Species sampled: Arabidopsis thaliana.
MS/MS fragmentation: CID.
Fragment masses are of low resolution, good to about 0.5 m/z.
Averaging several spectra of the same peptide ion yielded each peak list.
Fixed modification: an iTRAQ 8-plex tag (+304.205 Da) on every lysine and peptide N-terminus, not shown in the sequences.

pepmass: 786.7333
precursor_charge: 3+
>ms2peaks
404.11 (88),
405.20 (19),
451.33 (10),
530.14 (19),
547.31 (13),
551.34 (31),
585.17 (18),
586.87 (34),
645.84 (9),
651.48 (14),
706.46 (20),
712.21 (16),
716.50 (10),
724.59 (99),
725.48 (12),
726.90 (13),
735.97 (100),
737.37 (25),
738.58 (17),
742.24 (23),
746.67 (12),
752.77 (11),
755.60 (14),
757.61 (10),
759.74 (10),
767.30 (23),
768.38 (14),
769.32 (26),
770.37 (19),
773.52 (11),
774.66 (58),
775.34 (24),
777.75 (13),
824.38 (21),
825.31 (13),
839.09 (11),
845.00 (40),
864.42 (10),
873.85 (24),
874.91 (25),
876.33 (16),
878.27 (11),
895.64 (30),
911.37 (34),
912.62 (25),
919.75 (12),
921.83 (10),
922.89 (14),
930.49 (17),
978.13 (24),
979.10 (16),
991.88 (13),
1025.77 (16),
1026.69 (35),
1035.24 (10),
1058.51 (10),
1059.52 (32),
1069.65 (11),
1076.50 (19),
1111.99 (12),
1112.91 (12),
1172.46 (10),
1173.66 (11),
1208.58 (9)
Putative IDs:
1. VPYNAPLIQFSSWM(+15.99)GGDR (80%)
2. VPYNAPLIQFSSW(+15.99)MGGDR (20%)
Positional isomers that this scan does not fully resolve.
Explained peaks (best match):
  404.11 y4
  405.20 y4+i
  551.34 y5
  586.87 b8^2
  724.59 b10^2
  737.37 y6
  755.60 y13^2
  824.38 y7
  825.31 y7+i
  911.37 y8
  978.13 y17^2 or b14^2
  1035.24 b16^2
  1058.51 y9
  1059.52 b7